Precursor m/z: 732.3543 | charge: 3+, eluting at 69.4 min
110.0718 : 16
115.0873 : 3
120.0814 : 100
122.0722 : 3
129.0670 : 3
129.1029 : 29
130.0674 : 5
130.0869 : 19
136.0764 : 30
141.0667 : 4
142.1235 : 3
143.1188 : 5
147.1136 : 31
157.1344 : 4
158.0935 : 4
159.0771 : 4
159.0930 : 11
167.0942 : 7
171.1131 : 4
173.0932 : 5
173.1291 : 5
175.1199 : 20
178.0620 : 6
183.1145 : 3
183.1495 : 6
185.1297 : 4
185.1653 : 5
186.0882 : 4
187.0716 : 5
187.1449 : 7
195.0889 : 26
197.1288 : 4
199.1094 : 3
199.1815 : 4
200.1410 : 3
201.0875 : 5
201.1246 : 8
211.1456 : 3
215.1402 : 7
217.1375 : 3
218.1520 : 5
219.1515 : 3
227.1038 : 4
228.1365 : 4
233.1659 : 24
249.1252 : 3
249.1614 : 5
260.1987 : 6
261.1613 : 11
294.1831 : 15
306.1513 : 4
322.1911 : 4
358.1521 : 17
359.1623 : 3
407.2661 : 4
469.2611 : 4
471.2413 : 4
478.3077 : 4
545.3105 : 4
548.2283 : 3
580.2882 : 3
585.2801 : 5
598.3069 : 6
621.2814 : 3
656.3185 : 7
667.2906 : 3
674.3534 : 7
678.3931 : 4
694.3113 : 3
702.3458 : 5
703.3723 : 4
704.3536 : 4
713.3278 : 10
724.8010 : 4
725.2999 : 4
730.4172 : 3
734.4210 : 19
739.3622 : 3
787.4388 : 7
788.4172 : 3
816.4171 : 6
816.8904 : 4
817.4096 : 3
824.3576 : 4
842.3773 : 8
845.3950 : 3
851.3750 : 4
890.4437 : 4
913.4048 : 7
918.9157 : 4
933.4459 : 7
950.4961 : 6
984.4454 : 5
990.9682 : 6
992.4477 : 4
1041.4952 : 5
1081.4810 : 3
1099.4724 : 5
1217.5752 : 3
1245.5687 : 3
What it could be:
#1 LTDSFLDGTSSVYLEELQR and a sodium ion in place of a proton (+21.982 Da), position not fixed by the fragments (40%)
#2 none of these (60%)
Precursor neutral mass: 2194.041 Da
Assigned peaks: 120.0814 immonium F, 136.0764 immonium Y, 158.0935 y(1)-NH3+, 175.1199 y(1)+, 187.1449 a(2)+, 197.1288 b(2)-H2O+, 215.1402 b(2)+, 545.3105 y(4)+, 674.3534 y(5)+, 787.4388 y(6)+, 816.4171 y(14)++, 933.4459 y(16)++, 950.4961 y(7)+, 990.9682 y(17)++, 1041.4952 y(18)++, 1217.5752 a(12)+, 1245.5687 b(12)+

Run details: Protease for the digest: trypsin. Frag. method: HCD.